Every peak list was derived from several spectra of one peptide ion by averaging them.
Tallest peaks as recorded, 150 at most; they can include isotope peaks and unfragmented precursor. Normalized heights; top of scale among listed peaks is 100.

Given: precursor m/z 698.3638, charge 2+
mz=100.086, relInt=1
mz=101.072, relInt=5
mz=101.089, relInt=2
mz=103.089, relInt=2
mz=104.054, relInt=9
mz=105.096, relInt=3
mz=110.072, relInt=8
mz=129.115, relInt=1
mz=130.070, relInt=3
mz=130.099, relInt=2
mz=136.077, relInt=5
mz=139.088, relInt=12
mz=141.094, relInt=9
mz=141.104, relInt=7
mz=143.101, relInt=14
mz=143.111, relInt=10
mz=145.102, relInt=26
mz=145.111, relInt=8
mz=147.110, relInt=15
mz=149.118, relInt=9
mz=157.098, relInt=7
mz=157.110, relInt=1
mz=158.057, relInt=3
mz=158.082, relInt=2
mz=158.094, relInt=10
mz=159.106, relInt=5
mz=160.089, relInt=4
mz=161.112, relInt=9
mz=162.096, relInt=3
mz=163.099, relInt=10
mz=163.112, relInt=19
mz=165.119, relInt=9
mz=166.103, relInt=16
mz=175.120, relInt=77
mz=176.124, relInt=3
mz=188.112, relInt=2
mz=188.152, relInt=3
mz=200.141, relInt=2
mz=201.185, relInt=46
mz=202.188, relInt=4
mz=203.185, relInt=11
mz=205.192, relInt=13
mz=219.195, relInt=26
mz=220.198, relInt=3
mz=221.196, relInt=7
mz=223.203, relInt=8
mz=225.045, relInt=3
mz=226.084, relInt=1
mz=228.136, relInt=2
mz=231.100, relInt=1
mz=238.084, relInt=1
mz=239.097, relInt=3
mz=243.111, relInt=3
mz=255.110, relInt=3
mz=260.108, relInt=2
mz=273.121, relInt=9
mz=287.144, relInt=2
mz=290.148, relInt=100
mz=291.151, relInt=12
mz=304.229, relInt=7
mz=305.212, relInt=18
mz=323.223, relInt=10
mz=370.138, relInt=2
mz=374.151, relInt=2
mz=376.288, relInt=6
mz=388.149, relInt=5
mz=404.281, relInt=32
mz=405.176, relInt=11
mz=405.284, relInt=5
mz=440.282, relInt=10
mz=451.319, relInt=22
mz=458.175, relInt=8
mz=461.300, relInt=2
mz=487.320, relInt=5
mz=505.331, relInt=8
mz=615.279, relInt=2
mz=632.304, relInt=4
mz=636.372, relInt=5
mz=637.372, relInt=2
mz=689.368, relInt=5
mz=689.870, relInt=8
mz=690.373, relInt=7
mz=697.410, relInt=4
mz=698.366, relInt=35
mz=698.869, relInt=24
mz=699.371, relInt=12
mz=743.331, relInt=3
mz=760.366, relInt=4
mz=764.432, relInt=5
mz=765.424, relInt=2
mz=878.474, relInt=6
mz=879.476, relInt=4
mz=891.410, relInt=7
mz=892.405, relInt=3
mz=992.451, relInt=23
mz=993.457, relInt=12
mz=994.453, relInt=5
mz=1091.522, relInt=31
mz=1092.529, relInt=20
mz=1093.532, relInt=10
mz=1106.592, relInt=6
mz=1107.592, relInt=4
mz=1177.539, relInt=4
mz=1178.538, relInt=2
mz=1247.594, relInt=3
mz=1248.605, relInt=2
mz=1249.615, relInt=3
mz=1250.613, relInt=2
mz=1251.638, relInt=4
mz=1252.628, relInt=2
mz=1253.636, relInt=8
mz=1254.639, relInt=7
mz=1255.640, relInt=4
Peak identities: 175.120 (y1 +R); 290.148 (y2 +D); 405.176 (y3 +N(+0.98)); 632.304 (y5 +NL); 760.366 (y6 +Q); 891.410 (y7 +M); 992.451 (y8 +T); 404.281 (b1 +(+304.21)-V); 505.331 (b2 +T); 636.372 (b3 +M); 764.432 (b4 +Q); 878.474 (b5 +N); 1106.592 (b7 +LN(+0.98)); 157.110 (y1-H2O); 158.094 (y1-NH3); 273.121 (y2-NH3); 388.149 (y3-NH3); 615.279 (y5-NH3); 743.331 (y6-NH3); 487.320 (b2-H2O); 376.288 (a1); 689.368 (precursor-H2O++); 698.366 (precursor++); 200.141 (int NL-CO); 228.136 (int NL); 243.111 (int QN); 260.108 (int MQ); 374.151 (int MQN); 101.072 (Imm-Q); 104.054 (Imm-M); 129.115 (Imm-R); 305.212 (tag ion); 176.124 (y1 13C); 291.151 (y2 13C); 405.284 (b1 13C); 637.372 (b3 13C); 689.870 (precursor-H2O++ 13C); 690.373 (precursor-H2O++ 13C2); 698.869 (precursor++ 13C); 699.371 (precursor++ 13C2); 765.424 (b4 13C); 879.476 (b5 13C); 892.405 (y7 13C); 993.457 (y8 13C); 994.453 (y8 13C2); 1107.592 (b7 13C)
Matches: {"(+304.21)-VTMQNLN(+0.98)DR": 0.99}
Chemical formula: C50[13C]7H98N17[15N]O20S
Order not shown by the fragments: none

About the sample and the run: The origin of the sample is Escherichia coli. The fragments were produced by HCD.